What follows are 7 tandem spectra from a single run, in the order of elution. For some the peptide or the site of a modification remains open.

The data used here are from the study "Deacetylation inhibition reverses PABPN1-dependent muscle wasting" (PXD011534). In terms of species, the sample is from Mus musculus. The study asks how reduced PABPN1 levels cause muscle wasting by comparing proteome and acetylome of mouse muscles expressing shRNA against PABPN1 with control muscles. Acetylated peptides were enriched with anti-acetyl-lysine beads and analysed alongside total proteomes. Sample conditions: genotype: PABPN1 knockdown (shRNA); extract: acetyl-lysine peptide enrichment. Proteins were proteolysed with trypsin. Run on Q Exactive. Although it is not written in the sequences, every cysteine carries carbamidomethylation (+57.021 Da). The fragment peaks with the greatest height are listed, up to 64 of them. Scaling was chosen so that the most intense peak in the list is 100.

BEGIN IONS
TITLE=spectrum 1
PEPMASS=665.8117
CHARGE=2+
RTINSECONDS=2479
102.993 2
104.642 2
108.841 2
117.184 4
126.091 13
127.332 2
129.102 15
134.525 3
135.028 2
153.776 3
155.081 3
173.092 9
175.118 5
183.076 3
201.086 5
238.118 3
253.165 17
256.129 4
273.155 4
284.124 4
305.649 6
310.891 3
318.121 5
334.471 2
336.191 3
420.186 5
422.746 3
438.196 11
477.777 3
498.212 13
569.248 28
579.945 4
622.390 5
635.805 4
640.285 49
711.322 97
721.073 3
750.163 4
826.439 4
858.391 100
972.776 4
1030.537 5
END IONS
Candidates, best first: {"EATK(ac)FAAAYCR picked at isotope +1": 0.99}
Share of listed intensity explained: 71%
Cleavages seen: 7 of 10
Measured neutral mass: 1329.609 Da (M+1 peak)
Order taken from the database: E1-A2, T3-K4, Y9-C10
Ion assignments:
ion	m/z
y1	175.12
y3	498.21
y4	569.25
y5	640.29
y6	711.32
y7	858.39
b2	201.09
y2-NH3	318.12
b2-H2O	183.08
b3-H2O	284.12
a2	173.09
immonium K(ac)-NH3	126.09

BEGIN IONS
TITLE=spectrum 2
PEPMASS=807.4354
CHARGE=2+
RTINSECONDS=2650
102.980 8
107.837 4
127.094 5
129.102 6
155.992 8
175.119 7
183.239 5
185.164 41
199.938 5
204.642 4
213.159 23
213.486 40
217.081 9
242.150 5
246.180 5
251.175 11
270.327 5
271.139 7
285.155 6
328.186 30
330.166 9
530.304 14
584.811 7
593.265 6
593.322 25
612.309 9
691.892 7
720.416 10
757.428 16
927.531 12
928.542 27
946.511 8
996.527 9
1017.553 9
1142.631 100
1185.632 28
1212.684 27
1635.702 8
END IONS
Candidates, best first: {"VLDTPAACQK(carb)LQVK": 0.40}
Measured neutral mass: 1612.856 Da
Ion assignments:
ion	m/z
y2	246.18
y7	946.51
y8	1017.55
y10	1185.63
y10²⁺	593.32
b2	213.16
b3	328.19
y1-H2O	129.10
y10-NH3²⁺	584.81
b11-NH3²⁺	612.31
a2	185.16
internal-LDT	330.17

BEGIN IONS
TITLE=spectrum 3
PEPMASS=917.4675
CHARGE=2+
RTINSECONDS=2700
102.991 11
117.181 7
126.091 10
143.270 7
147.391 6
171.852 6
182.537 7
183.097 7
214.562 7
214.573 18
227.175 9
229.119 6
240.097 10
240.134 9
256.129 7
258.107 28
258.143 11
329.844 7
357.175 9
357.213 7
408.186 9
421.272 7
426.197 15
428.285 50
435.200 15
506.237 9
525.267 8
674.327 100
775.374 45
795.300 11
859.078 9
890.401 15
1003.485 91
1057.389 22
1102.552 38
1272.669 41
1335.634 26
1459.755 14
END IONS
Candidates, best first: {"SSTVSVK(ac)VLDTPAACQK picked at isotope +1": 0.99}
Share of listed intensity explained: 61%
Cleavages seen: 8 of 16
Measured neutral mass: 1832.920 Da (M+1 peak)
Order taken from the database: S1-V6, P12-A13, C15-K17
Ion assignments:
ion	m/z
y3	435.20
y4	506.24
y6	674.33
y7	775.37
y8	890.40
y9	1003.49
y10	1102.55
y11	1272.67
y2-NH3	258.14
b3-H2O	258.11
b4-H2O	357.18
internal-LD	229.12
internal-PAA	240.13
internal-SVK(ac)	357.21
immonium K(ac)-NH3	126.09

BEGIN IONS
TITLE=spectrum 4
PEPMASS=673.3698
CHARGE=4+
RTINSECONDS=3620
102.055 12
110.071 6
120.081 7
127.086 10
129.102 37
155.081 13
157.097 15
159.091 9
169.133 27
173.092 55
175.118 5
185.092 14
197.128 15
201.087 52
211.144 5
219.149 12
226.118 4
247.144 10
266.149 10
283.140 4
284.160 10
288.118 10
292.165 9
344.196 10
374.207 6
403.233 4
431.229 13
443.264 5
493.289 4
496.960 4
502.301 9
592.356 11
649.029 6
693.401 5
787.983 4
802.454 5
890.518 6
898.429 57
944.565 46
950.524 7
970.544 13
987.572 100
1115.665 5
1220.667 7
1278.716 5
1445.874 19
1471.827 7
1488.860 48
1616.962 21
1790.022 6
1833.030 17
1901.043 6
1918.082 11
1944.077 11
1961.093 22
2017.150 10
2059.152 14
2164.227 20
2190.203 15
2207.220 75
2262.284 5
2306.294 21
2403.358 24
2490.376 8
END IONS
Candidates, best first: {"AESPVFVQTDKPIYKPGQIVK(carb)FR": 0.90}
Mass error: -3.4 ppm
Share of listed intensity explained: 71%
Cleavages seen: 15 of 22
Measured neutral mass: 2689.450 Da
Order taken from the database: A1-E2, F6-V7, T9-D10, P12-I13, G17-I19, K21-F22
Ion assignments:
ion	m/z
y1	175.12
y3	493.29
y3²⁺	247.14
y4	592.36
y7	890.52
y8	987.57
y9	1115.67
y10	1278.72
y12	1488.86
y12³⁺	496.96
y13	1616.96
y15	1833.03
y16	1961.09
y18	2207.22
y19	2306.29
y20	2403.36
y21	2490.38
b2	201.09
b3	288.12
y8-NH3	970.54
y12-NH3	1471.83
y16-NH3	1944.08
y18-NH3	2190.20
a2	173.09
internal-PG-CO	127.09
internal-PG	155.08
internal-SP-CO	157.10
internal-PV-CO	169.13
internal-SP	185.09
internal-PV	197.13
internal-PI	211.14
internal-SPV-H2O	266.15
internal-PGQ	283.14
internal-SPV	284.16
internal-YK	292.17
internal-PVF	344.20
internal-PIY	374.21
internal-SPVF	431.23
internal-PVFV	443.26
internal-KPIY	502.30
immonium E	102.06
immonium F	120.08

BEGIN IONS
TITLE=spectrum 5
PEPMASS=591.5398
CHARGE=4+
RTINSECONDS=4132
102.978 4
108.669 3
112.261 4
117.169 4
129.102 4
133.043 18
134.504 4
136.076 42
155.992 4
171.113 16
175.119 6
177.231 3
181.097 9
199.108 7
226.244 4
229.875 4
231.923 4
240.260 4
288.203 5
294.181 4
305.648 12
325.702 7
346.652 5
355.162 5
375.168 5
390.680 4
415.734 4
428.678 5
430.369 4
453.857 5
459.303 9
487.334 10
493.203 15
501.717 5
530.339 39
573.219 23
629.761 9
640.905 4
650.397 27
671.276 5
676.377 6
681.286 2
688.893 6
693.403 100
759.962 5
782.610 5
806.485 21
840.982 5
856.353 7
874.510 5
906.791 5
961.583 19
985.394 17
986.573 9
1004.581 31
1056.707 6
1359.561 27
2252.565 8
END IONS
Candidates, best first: {"KHNNCMAECLTPTIYAK(carb)LR": 0.90}
Mass error: -1.8 ppm
Share of listed intensity explained: 68%
Cleavages seen: 11 of 18
Measured neutral mass: 2362.130 Da
Order taken from the database: K1-A7, P12-T13
Ion assignments:
ion	m/z
y1	175.12
y2	288.20
y3	459.30
y4	530.34
y5	693.40
y6	806.49
y8	1004.58
b7	856.35
b7²⁺	428.68
b8	985.39
b8²⁺	493.20
b9²⁺	573.22
b10²⁺	629.76
b11	1359.56
b11³⁺	453.86
y5-NH3	676.38
y8-H2O	986.57
b11-H2O²⁺	671.28
internal-TP-CO	171.11
internal-TP-H2O	181.10
internal-TP	199.11
internal-CLT	375.17
immonium C(cam)	133.04
immonium Y	136.08

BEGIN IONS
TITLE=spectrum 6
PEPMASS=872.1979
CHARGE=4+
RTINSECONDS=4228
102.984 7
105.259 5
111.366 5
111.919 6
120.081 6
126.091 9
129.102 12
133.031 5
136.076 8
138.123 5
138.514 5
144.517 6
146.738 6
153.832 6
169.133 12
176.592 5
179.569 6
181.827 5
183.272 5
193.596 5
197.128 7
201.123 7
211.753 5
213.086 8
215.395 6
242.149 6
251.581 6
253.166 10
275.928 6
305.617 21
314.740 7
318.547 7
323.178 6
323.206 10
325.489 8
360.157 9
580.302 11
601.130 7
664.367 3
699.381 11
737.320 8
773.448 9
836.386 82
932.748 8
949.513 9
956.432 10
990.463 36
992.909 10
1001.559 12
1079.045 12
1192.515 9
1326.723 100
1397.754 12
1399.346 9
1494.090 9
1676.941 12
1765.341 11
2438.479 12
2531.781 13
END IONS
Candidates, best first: {"AGVGEHADVPGPVMVEEK(ac)LEAPDIDLDLELRK picked at isotope +2": 0.60}
Measured neutral mass: 3484.762 Da (M+2 peak)
Ion assignments:
ion	m/z
y6	773.45
y8	1001.56
y11	1326.72
y12	1397.75
y12²⁺	699.38
b8	737.32
b9	836.39
b11	990.46
y1-H2O	129.10
b8-H2O²⁺	360.16
internal-VP-CO	169.13
internal-VP	197.13
internal-PD	213.09
immonium K(ac)-NH3	126.09

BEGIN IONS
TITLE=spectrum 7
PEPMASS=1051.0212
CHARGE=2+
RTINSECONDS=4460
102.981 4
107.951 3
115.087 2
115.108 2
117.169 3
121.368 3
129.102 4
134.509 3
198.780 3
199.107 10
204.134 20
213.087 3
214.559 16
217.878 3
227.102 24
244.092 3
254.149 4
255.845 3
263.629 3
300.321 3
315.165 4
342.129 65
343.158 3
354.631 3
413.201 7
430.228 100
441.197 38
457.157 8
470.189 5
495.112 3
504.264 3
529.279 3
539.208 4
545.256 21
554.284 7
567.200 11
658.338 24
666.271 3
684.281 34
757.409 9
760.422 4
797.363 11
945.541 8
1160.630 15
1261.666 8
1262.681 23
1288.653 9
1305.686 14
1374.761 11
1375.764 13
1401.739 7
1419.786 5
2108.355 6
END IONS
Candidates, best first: {"GADPEDVITGAFK(ac)VLDPEGK picked at isotope +1": 0.90}
Share of listed intensity explained: 68%
Cleavages seen: 9 of 19
Measured neutral mass: 2100.028 Da (M+1 peak)
Order taken from the database: G1-D3, P4-E5, D6-V7, T9-K13, P17-E18, G19-K20
Ion assignments:
ion	m/z
y2	204.13
y4	430.23
y5	545.26
y6	658.34
y7	757.41
b3	244.09
b5	470.19
b7	684.28
b8	797.36
y1-H2O	129.10
y3-H2O	315.17
y4-NH3	413.20
b6-H2O	567.20
b7-H2O	666.27
internal-PE-CO	199.11
internal-DP	213.09
internal-PE	227.10
internal-DPE	342.13
internal-PEDV	441.20
internal-DPED	457.16
internal-PEDVI	554.28